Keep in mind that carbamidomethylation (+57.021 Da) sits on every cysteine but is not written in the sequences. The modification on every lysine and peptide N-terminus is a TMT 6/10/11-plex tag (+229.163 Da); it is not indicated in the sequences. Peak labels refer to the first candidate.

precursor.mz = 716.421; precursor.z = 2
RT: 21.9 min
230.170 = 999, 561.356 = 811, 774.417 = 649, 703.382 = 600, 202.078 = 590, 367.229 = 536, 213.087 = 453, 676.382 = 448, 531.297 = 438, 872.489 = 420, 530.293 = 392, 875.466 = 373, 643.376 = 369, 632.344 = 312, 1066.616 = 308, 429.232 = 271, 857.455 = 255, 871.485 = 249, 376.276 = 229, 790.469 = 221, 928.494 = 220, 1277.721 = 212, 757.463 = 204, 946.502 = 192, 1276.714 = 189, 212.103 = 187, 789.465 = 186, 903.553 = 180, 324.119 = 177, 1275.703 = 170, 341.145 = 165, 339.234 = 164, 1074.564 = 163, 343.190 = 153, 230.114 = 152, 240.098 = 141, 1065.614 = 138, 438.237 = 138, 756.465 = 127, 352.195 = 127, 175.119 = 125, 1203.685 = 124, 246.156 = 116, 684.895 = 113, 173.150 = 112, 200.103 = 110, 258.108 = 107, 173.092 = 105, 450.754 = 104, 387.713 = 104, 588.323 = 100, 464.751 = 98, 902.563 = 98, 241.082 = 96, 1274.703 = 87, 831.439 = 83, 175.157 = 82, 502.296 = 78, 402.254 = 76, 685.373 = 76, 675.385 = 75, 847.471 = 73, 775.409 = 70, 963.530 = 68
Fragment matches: y1 (376.28); y3 (561.36); y4 (676.38); y5 (789.47); y7 (1065.61); b1 (367.23); b2 (530.29); b3 (643.38); b4 (756.47); b5 (871.49); a1 (339.23); a2 (502.30); whole tag (230.17)
Match: HYIIN[Deamidated]GQK (99%)
Modifications: deamidation on N5
Calculated monoisotopic mass: 1430.8287 Da
Share of listed intensity explained: 32%
Measured neutral mass: 1430.827 Da
Order not fixed by the main ion series: G6-Q7

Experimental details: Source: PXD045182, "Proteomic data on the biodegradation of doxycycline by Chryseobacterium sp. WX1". Sample: Chryseobacterium sp. P567. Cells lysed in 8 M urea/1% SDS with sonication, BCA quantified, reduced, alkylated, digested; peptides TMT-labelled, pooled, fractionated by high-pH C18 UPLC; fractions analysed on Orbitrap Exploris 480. Sample conditions: strain: WX1; material: cells; time: 24 h; medium: doxycycline degradation medium. Digestion of the proteins employed trypsin. Note that the data were acquired on Orbitrap Exploris 480 with HCD fragmentation.